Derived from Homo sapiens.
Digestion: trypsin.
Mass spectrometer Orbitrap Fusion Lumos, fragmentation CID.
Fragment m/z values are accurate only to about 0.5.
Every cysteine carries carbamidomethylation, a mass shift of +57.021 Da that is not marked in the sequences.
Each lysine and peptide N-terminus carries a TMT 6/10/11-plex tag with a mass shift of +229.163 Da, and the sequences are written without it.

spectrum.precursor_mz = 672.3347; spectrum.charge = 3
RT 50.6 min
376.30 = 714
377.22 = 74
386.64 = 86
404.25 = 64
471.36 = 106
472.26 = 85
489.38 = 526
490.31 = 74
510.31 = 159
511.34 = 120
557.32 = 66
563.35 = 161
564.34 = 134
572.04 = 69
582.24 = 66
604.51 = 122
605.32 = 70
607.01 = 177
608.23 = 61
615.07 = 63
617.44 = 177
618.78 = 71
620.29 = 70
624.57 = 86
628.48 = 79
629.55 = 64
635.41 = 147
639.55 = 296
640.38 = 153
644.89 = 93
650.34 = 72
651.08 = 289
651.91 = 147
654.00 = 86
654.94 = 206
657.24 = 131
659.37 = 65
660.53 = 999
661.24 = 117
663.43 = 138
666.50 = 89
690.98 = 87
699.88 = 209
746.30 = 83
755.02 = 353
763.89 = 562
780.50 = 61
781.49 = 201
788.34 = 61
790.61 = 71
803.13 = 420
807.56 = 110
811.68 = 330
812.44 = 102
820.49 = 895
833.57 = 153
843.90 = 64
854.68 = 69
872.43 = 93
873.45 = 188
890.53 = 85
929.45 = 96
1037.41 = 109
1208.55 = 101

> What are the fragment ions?
376.30 -> y1 | 489.38 -> y2 | 617.44 -> y3 | 807.56 -> y4 | 404.25 -> y4++ | 563.35 -> y7++ | 607.01 -> y8++ | 803.13 -> b5 | 890.53 -> b6 | 1037.41 -> b7 | 1208.55 -> b9 | 699.88 -> b10++ | 763.89 -> b11++ | 820.49 -> b12++ | 471.36 -> y2-H2O | 790.61 -> y4-NH3 | 657.24 -> b4-H2O | 872.43 -> b6-H2O | 510.31 -> b7-H2O++ | 690.98 -> b10-H2O++ | 755.02 -> b11-H2O++ | 811.68 -> b12-H2O++ | 666.50 -> p-H2O+++ | 377.22 -> y1 isotope | 490.31 -> y2 isotope

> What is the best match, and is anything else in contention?
SNEDQSM[Oxidation]GNW[Trp->Kynurenin]QIK (confidence 90%)

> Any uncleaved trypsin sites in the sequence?
None present.

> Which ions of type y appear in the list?
y1, y2, y3, y4, y7 and y8.

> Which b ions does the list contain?
b5, b6, b7, b9, b10, b11 and b12.

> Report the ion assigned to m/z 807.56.
m/z 807.56 corresponds to y4, i.e. the last 4 residues (WQIK), charge 1+.